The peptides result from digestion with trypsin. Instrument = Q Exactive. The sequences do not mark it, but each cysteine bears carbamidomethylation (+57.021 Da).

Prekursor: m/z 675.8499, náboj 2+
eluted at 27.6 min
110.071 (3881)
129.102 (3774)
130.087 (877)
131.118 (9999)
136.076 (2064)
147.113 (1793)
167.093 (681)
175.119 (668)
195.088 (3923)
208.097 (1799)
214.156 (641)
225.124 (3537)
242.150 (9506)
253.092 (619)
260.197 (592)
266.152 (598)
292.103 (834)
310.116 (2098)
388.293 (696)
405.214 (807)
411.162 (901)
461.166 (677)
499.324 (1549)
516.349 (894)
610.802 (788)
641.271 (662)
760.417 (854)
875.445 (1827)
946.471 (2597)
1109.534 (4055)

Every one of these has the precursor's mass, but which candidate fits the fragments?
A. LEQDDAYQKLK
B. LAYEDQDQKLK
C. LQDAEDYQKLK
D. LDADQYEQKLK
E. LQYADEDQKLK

Option E, LQYADEDQKLK.

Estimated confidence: 99%
What each peak is: 242.150 [b2], 1109.534 [y9], 129.102 [y1-18], 225.124 [b2-17], 946.471 [y8], 136.076 [imm. Y], 875.445 [y7], 147.113 [y1], 499.324 [y4-17], 516.349 [y4], 130.087 [y1-17], 760.417 [y6], 405.214 [b3], 610.802 [y10-17^2], 388.293 [y3], 214.156 [a2], 260.197 [y2]